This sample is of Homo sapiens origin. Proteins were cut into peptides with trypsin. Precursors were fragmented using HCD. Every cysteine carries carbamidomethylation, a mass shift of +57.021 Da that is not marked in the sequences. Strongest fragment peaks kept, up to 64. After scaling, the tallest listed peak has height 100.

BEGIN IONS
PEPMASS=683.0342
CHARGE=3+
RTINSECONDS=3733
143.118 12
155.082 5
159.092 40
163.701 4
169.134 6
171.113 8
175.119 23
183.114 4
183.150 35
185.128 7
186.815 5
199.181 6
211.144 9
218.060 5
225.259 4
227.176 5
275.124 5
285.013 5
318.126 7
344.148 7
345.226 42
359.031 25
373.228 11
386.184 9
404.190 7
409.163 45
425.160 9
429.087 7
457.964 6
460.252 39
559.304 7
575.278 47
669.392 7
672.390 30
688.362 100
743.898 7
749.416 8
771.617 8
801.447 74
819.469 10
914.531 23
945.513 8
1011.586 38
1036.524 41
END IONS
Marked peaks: 688.362 (y6), 801.447 (y7), 575.278 (y5), 345.226 (y3), 1036.524 (b8), 159.092 (imm. W), 460.252 (y4), 1011.586 (y9), 183.150 (int(PL-CO)), 672.390 (b5), 914.531 (y8), 175.119 (y1), 143.118 (int(VA-CO)), 373.228 (b3), 819.469 (b6), 211.144 (int(PL)), 171.113 (int(VA)), 559.304 (b4), 344.148 (int(LDD)), 318.126 (int(MW)), 199.181 (int(LL-CO)), 218.060 (int(GC)), 227.176 (int(LL))
Putative peptide: KLMWLFGCPLLLDDVAR (confident, 99%)
Molecular formula: C95H151N23O23S2
Calculated monoisotopic mass: 2046.0795 Da
Explained intensity: 76%
Bond coverage: 12 of 16
Organism: Homo sapiens
Precursor neutral mass: 2046.081 Da
Order not shown by the fragments: K1-M3, G7-C8, V15-A16